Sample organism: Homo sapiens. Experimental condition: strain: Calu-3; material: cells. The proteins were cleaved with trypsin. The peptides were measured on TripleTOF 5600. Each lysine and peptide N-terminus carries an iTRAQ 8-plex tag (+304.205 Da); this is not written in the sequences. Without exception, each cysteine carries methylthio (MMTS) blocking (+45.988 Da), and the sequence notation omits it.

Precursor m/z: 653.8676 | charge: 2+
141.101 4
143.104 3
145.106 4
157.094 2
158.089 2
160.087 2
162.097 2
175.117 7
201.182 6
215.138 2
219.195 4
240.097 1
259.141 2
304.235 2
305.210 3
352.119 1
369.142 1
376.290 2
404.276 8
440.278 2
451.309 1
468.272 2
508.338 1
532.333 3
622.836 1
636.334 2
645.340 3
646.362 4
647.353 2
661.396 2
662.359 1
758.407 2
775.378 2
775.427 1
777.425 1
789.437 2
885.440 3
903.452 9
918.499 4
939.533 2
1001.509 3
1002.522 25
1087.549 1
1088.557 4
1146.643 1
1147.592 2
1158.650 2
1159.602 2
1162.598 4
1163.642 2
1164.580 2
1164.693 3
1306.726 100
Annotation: y1 +R = 175.117, y5 = 646.362, y7 +QE = 903.452, b1 +V = 404.276, b2 +Q = 532.333, b4 +EQ = 789.437, b5 +E = 918.499, y2-17 = 259.141, y7-18 = 885.440, a1 = 376.290, parent = 1306.726, intact tag = 305.210
Putative peptide: VQEQELTR (0.99)
Modified residues: only the fixed ones; Molecular formula: C48[13C]7H95N16[15N]O19; Calculated monoisotopic mass: 1305.7195 Da; Precursor mass error: +0.9 ppm; Matched intensity: 57%; Bonds covered: 6 of 7; Protein: Desmoplakin (DSP, P15924); Location: 1530-1537; Stretches of unproven order: L6-T7